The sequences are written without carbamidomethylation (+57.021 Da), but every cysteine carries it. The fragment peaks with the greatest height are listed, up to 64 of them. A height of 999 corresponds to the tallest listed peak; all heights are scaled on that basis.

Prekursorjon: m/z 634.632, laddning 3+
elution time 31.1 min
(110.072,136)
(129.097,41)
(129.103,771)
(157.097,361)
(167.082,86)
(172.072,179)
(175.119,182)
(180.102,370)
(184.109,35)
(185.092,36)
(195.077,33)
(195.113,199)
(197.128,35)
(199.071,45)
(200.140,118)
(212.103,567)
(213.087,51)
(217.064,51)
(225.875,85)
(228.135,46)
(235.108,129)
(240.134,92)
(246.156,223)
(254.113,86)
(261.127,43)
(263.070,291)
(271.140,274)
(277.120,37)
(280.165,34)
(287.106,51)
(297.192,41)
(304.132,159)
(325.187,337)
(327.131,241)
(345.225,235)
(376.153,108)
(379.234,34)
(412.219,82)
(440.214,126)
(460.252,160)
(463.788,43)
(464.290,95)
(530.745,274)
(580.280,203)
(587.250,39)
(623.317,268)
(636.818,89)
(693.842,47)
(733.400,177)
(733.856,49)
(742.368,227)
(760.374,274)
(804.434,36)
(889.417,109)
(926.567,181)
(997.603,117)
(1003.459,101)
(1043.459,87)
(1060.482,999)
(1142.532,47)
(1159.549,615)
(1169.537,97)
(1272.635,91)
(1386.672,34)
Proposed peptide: (+43.01)-IM(+15.99)DPNIVGNEHYDVAR (fairly high)
Molecular formula: C80H124N24O28S
Monoisotopic mass: 1900.8738 Da
Matched intensity: 77%
Bond coverage: 15 of 15
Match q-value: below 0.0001
Protein match: ATP synthase F(1) complex catalytic subunit beta, mitochondrial (Atp5f1b, P56480)
Location: 407-422
Order not shown by the fragments: none
Marked peaks: {"1060.482": "y9", "129.103": "a1", "1159.549": "y10", "212.103": "internal PN", "157.097": "b1", "325.187": "internal PNI", "263.070": "internal M(+15.99)D", "271.140": "internal VGN", "760.374": "y6", "530.745": "y9++", "623.317": "y5", "327.131": "internal DPN", "345.225": "y3", "742.368": "y13++", "246.156": "y2", "580.280": "y10++", "175.119": "y1", "172.072": "internal GN", "460.252": "y4", "304.132": "b2", "110.072": "imm(H)", "440.214": "internal DPNI", "200.140": "internal NI-CO", "889.417": "y7", "1003.459": "y8", "240.134": "b2-CH4SO", "1272.635": "y11", "636.818": "y11++", "1043.459": "y9-NH3", "213.087": "internal DP", "733.856": "y13-NH3++", "693.842": "y12++", "228.135": "internal NI", "185.092": "internal DP-CO", "184.109": "internal PN-CO", "1386.672": "y12"}

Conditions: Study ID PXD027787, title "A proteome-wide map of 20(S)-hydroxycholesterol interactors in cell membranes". Sample: Mus musculus. Sample details: strain: NIH3T3; material: cell lysate; extract: biotinylated 20(S)-hydroxycholesterol probe pulldown. For digestion, trypsin was used. The data were collected using HCD fragmentation.